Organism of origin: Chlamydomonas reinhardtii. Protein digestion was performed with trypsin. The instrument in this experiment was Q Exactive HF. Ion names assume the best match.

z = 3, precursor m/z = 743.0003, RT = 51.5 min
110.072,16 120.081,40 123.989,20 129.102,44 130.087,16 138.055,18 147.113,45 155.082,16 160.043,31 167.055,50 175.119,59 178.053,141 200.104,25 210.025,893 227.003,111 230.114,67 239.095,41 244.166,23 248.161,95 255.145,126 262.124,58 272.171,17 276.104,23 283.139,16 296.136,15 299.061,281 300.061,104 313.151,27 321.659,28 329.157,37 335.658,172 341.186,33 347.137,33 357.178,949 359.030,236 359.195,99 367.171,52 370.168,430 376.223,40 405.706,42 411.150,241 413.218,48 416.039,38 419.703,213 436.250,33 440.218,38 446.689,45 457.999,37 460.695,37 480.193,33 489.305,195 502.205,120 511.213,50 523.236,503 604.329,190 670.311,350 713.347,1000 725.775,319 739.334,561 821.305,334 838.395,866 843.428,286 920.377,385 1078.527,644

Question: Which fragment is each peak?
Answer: 147.11: y1 | 248.16: y2 | 376.22: y3 | 489.31: y4 | 604.33: y5 | 1078.53: y9 | 329.16: b3 | 523.24: b5 | 262.12: b5++ | 670.31: b6 | 335.66: b6++ | 821.31: b7 | 411.15: b7++ | 920.38: b8 | 460.70: b8++ | 511.21: b9++ | 129.10: y1-H2O | 130.09: y1-NH3 | 359.20: y3-NH3 | 843.43: y7-NH3 | 502.21: b9-H2O++ | 347.14: int(QAM[Oxidation]) | 357.18: int(QDL) | 110.07: Imm-H | 120.08: Imm-F

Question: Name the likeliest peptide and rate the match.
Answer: RGDGHFC[Trioxidation]VTQAM[Oxidation]QQDLQTK (confidence 90%)